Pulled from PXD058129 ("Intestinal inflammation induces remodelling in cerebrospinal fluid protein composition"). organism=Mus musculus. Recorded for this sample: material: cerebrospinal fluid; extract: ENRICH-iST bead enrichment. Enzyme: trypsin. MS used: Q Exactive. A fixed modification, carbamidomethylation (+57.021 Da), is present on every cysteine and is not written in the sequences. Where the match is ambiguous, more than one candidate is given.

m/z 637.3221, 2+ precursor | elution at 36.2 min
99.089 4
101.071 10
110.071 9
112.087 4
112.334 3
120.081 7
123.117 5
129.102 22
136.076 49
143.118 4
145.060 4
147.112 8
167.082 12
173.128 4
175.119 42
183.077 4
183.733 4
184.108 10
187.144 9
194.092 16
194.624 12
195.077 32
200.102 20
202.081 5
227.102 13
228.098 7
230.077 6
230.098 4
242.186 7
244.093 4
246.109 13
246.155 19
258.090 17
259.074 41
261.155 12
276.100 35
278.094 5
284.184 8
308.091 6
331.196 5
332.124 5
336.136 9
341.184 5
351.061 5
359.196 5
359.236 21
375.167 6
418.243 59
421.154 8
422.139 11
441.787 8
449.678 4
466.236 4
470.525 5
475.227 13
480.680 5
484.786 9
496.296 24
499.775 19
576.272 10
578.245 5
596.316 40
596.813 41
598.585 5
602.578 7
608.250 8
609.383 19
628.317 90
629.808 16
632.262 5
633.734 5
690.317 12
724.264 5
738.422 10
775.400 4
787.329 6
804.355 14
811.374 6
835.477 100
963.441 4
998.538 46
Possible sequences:
1. QM[Oxidation]YPELHIAR (high, 99%)
Error: +0.9 ppm
Cleavages seen: 8 of 9
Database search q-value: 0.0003
Protein: Amyloid beta precursor like protein 1 (Aplp1, Q03157)
Position in protein: 97-106
Taxon: Mus musculus
Stretches of unproven order: Q1-M2
Fragment ions: 101.07 -> a1 | 110.07 -> immonium H | 112.09 -> immonium R-17 | 136.08 -> immonium Y | 175.12 -> y1 | 227.10 -> int PE | 246.16 -> y2 | 258.09 -> b2-18 | 259.07 -> b2-17 | 276.10 -> b2 | 359.24 -> y3 | 375.17 -> b3-64 | 418.24 -> y7^2+ | 421.15 -> b3-18 | 422.14 -> b3-17 | 496.30 -> y4 | 499.78 -> y8^2+ | 609.38 -> y5 | 628.32 -> precursor-18^2+ | 738.42 -> y6 | 835.48 -> y7 | 998.54 -> y8